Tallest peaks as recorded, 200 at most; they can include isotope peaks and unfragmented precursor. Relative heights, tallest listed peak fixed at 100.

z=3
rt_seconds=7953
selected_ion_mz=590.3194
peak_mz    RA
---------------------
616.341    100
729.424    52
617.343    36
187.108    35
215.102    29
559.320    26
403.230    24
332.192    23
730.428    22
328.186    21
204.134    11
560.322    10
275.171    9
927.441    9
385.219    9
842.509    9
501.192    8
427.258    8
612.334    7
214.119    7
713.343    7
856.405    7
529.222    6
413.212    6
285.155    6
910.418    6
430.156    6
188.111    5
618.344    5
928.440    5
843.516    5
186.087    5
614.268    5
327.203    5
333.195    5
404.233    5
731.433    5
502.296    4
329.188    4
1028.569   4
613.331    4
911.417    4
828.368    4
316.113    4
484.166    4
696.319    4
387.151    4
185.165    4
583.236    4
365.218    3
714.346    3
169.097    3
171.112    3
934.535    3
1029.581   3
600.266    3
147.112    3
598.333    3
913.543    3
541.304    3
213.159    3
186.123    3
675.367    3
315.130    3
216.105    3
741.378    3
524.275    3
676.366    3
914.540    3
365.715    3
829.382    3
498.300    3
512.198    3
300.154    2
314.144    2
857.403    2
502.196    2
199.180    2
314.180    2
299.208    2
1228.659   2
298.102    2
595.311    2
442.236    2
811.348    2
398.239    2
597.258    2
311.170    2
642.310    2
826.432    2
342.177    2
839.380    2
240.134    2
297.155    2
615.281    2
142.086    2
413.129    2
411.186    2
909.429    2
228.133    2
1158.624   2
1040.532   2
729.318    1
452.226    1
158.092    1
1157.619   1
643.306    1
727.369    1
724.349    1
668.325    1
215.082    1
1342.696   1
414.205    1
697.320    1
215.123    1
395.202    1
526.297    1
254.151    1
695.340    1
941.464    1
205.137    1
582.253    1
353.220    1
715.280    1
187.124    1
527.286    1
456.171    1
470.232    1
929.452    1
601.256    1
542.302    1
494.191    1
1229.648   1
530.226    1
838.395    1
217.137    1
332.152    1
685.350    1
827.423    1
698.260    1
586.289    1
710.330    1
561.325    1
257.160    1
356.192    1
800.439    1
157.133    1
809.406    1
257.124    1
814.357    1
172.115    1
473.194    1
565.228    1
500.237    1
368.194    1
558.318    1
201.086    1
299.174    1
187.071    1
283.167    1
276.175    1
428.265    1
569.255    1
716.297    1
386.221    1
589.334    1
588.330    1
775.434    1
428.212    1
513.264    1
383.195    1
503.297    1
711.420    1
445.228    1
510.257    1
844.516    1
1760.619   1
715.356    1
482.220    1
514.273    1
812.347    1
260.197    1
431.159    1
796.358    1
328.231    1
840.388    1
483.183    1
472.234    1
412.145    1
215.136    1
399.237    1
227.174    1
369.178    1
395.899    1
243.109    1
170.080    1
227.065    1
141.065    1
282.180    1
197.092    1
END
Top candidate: DVIVNAEDAIIGGVAGAGK, very strong
Mods: none
Mass error: -0.2 ppm
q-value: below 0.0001
Protein match: Acyl-coenzyme A dehydrogenase (Bd2174, Q6ML47)
Position in protein: 352-370
Species: Bdellovibrio bacteriovorus
Order taken from the database: D1-V2
Fragment assignments: y8 at 616.341; y9 at 729.424; y8 M+1 at 617.343; a2 at 187.108; b2 at 215.102; y7 at 559.320; y5 at 403.230; y4 at 332.192; y9 M+1 at 730.428; b3 at 328.186; y2 at 204.134; y7 M+1 at 560.322; y3 at 275.171; b9 at 927.441; y10 at 842.509; b4 at 427.258; b6 at 612.334; int. VN at 214.119; b8 at 856.405; int. VNA at 285.155; b9-NH3 at 910.418; int. NAED at 430.156; a2 M+1 at 188.111; y8 M+2 at 618.344; b9 M+1 at 928.440; y10 M+1 at 843.516; int. NA at 186.087; int. IVN at 327.203; y4 M+1 at 333.195; y5 M+1 at 404.233; y9 M+2 at 731.433; y6 at 502.296; b3 M+1 at 329.188; y12 at 1028.569; b6 M+1 at 613.331; b9-NH3 M+1 at 911.417; int. AED at 316.113; int. AEDA at 387.151; int. VI-CO at 185.165; y9(2+) at 365.218; int. IG at 171.112; y12 M+1 at 1029.581; y1 at 147.112; y11 at 913.543; b5 at 541.304; int. VI at 213.159; y2-H2O at 186.123; int. NAE at 315.130; b2 M+1 at 216.105; b7 at 741.378; b5-NH3 at 524.275; y11 M+1 at 914.540; int. DAI at 300.154; b8 M+1 at 857.403; int. II-CO at 199.180; y4-H2O at 314.180; y14 at 1228.659; int. AED-H2O at 298.102; b6-NH3 at 595.311; int. IVNA at 398.239; b8-NH3 at 839.380; b9-H2O at 909.429; int. IGG at 228.133; b10 at 1040.532; int. NA-CO at 158.092; y13 at 1157.619; b7-NH3 at 724.349; y15 at 1342.696; int. VN M+1 at 215.123; y2 M+1 at 205.137; y2-H2O M+1 at 187.124; b5 M+1 at 542.302; b8-H2O at 838.395; y7 M+2 at 561.325; y3-H2O at 257.160; int. AGAG at 257.124; int. IG M+1 at 172.115; int. AE at 201.086; int. DA at 187.071; y3 M+1 at 276.175; b4 M+1 at 428.265; y6 M+1 at 503.297; y10 M+2 at 844.516; int. NAED M+1 at 431.159; b8-NH3 M+1 at 840.388; int. II at 227.174; b2-H2O at 197.092

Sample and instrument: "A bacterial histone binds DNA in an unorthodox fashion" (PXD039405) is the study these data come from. Conditions of this sample: organism: Bdellovibrio bacteriovorus; material: cells; extract: whole cell extract; method: Q Exactive, HCD, 120 min gradient. Enzyme: trypsin. Fragmentation was done with HCD.